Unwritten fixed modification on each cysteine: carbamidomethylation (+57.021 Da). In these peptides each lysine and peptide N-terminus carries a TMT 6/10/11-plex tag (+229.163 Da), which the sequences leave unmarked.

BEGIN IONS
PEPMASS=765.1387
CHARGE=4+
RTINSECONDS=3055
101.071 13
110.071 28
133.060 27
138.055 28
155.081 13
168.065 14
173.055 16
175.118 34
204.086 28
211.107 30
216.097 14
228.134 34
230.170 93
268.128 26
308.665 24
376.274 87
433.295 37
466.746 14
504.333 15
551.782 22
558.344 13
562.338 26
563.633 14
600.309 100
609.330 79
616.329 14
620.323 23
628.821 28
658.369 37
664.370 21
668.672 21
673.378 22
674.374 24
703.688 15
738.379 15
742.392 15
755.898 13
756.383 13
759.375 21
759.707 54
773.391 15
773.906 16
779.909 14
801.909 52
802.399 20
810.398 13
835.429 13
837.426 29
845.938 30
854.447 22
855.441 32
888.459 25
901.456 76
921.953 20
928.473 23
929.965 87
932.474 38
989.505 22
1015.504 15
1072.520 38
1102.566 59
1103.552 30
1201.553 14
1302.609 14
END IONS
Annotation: 376.274 [y1]; 433.295 [y2]; 562.338 [y3]; 835.429 [y6]; 932.474 [y7]; 466.746 [y7 2+]; 989.505 [y8]; 1102.566 [y9]; 551.782 [y9 2+]; 600.309 [y10 2+]; 628.821 [y11 2+]; 609.330 [b8 2+]; 773.391 [b12 2+]; 801.909 [b13 2+]; 837.426 [b14 2+]; 901.456 [b15 2+]; 929.965 [b16 2+]; 673.378 [y4-H2O]; 1103.552 [b20-NH3 2+]; 155.081 [int(GP)]; 211.107 [int(PP[Oxidation])]; 216.097 [int(GSA)]; 268.128 [int(GPP[Oxidation])]; 658.369 [int(NKGE)]; 101.071 [Q immonium]; 230.170 [tag ion]
Suggested sequence: GESGNKGEP[Oxidation]GSAGAQGPP[Oxidation]GPSGEEGK
Match confidence: favoured
Measured neutral mass: 3056.526 Da

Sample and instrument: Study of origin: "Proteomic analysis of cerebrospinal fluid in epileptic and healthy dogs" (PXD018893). Organism(s): Canis lupus familiaris. Sample details: material: cerebrospinal fluid. The protease here was trypsin. Data were collected on Q Exactive Plus.